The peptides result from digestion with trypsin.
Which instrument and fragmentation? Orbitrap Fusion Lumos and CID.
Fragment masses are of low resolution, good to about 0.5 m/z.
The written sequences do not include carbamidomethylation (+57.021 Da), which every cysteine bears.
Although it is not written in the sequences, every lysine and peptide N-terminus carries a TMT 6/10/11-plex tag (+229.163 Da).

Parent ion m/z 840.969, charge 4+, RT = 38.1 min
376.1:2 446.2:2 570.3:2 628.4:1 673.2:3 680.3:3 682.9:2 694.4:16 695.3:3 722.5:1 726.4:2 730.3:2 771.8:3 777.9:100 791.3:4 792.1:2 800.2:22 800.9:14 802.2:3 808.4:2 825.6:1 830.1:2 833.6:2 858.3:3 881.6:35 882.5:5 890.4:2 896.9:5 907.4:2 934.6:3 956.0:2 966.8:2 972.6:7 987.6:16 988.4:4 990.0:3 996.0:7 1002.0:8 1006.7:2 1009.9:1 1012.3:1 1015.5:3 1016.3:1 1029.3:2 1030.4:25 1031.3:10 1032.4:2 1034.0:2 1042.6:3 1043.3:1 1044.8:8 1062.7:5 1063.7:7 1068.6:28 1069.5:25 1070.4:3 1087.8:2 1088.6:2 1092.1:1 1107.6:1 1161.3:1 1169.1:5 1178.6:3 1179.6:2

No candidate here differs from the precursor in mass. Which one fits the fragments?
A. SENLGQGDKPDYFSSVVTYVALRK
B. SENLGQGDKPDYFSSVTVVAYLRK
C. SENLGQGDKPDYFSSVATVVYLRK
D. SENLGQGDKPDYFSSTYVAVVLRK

Candidate C, SENLGQGDKPDYFSSVATVVYLRK. In terms of matched b and y ions, the counts are 21 for A, 22 for B, 25 for C and 19 for D.

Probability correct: 0.99
Matched peaks: {"376.1": "y1", "446.2": "b2", "673.2": "b4", "694.4": "b9++", "777.9": "y16+++", "800.2": "y12++", "800.9": "b11++", "858.3": "b6", "881.6": "y13++", "907.4": "y5", "987.6": "y15++", "1030.4": "b8", "1031.3": "b8 13C", "1042.6": "b15++"}